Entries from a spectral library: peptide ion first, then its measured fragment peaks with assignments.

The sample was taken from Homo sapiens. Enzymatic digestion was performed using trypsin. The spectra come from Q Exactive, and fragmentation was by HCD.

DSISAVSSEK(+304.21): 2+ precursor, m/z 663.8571
159.076[19] int. SA;173.128[11] int. SI-CO;175.071[14] a2;183.113[14] int. SI-H2O;185.056[7] b2-H2O
187.108[7] int. VS;201.123[14] int. SI;203.066[28] b2;230.170[16];254.150[10]
256.093[6];258.145[11] int. SAV;270.145[17];288.155[9] a3;298.139[40] b3-H2O
305.214[15] tag ion;308.087[9];316.150[11] b3;321.209[8];324.155[6]
325.114[18];342.166[7];343.125[22];351.166[6];367.161[12]
385.172[42] b4-H2O;388.288[8];403.182[10] b4;410.203[6];428.214[6]
438.198[16];451.320[59] y1;456.209[20] b5-H2O;580.362[29] y2;667.394[44] y3
736.416[9] y4-H2O;754.426[100] y4;853.495[30] y5;924.532[9] y6;1011.565[8] y7
Certainty: very high

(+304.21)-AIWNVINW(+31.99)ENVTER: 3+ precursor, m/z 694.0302
120.081[14];159.092[53] imm. W;174.055[10];175.119[34] y1;186.124[7]
187.086[8];230.170[12];244.093[7] int. EN;246.242[14];284.102[14]
301.129[9] int. WN;304.161[6] y2;305.214[16] tag ion;321.209[10];323.225[7]
333.119[8] int. NW(+31.99);348.257[9] a1;376.251[66] b1;405.209[15] y3;418.298[13]
451.320[29];461.339[9] a2;462.162[9] int. NW(+31.99)E;489.335[100] b2;504.276[8] y4
548.373[8];618.320[18] y5;660.398[13];675.414[33] b3;747.362[13] y6
761.464[13] a4;773.380[8];789.457[75] b4;860.413[7];888.526[19] b5
948.405[18] y7-NH3;965.432[12] y7;1062.449[11] y8-NH3;1079.475[43] y8;1192.560[21] y9
Certainty: high